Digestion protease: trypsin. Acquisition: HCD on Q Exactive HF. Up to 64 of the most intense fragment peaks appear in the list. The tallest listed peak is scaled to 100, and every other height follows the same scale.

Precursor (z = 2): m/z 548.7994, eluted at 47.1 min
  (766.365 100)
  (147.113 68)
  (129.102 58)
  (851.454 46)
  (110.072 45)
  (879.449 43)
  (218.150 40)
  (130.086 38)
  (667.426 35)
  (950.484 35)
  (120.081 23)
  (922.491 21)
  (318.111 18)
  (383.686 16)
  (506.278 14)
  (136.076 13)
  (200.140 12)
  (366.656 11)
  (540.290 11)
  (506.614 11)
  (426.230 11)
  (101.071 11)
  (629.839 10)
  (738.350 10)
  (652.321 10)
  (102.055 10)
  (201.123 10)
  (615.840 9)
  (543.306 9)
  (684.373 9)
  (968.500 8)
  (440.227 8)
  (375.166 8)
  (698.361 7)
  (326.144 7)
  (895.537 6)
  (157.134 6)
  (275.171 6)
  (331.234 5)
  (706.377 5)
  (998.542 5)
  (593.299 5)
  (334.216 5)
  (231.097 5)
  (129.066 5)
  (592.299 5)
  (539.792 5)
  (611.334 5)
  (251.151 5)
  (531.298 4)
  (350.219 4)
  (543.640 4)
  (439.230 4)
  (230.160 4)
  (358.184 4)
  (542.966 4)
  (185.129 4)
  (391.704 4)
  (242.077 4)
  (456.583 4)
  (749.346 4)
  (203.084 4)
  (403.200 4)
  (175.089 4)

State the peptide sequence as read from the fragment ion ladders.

A precursor at m/z 548.7994 with charge 2+ means a neutral mass of 1095.584 Da.

y ions, from the C-terminus, starting at water plus a proton (19.018):
y1 147.113: +128.095 = K
y2 218.150: +71.037 = A
y3 331.234: +113.084 = L/I
What is left from the last y ion to MH+: 765.36 = a gap, not read here

The b series goes from the N-terminus, and its starting value is a proton (1.007):
b(n) 358.184: +357.177 = a gap, not read here
b(n) 652.321: +294.137 = tentatively F + F
b(n) 766.365: +114.044 = N
b(n) 879.449: +113.084 = L/I
b(n) 950.484: +71.035 = A
From the final b ion to the whole peptide (MH+ minus water): 128.10 = K

So far the sequence reads [357.177][294.137]NLAK, with masses in place of the unread parts. Any L could be I.

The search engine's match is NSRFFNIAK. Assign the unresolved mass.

- NSR: calculated 357.176, observed 357.177
- FF: calculated 294.137, observed 294.137
Total: 1095.583 Da calculated, 1095.584 Da from the precursor.

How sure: very strong
Annotation: 766.365: b6 | 147.113: y1 | 129.102: y1-H2O | 851.454: a7 | 879.449: b7 | 218.150: y2 | 130.086: y1-NH3 | 950.484: b8 | 120.081: imm. F | 922.491: a8 | 383.686: b6^2 | 200.140: y2-H2O | 540.290: parent-NH3^2 | 652.321: b5 | 201.123: y2-NH3 | 440.227: b7^2 | 157.134: int IA-CO | 331.234: y3 | 539.792: parent-H2O^2 | 358.184: b3 | 185.129: int IA